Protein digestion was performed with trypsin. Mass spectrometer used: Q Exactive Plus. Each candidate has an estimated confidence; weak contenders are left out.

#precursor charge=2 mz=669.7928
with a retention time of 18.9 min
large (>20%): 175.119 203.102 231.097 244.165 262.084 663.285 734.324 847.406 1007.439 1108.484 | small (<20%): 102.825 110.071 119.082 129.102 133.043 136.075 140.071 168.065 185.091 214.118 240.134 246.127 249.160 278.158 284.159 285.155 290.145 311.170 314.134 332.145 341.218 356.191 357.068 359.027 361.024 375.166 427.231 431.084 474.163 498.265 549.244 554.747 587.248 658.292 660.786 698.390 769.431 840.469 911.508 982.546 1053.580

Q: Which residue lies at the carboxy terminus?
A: R (arginine).

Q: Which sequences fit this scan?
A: TETC(cam)LANC(cam)VDR
Estimated confidence: near certain

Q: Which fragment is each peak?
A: {"y(1)": 175.119, "y(2)": 290.145, "y(4)": 549.244, "y(5)": 663.285, "y(6)": 734.324, "y(7)": 847.406, "y(8)": 1007.439, "y(9)": 1108.484, "y(9)++": 554.747, "b(2)": 231.097, "b(3)": 332.145, "b(3)-H2O": 314.134, "b(4)-H2O": 474.163, "b(5)-H2O": 587.248, "a(2)": 203.102, "parent-H2O++": 660.786, "int TC(cam)": 262.084, "int TC(cam)L": 375.166, "immonium C(cam)": 133.043}

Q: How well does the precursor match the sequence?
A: Taking 669.7925 as the calculated m/z, the error equals +0.5 ppm.

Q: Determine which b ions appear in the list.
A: b2 and b3.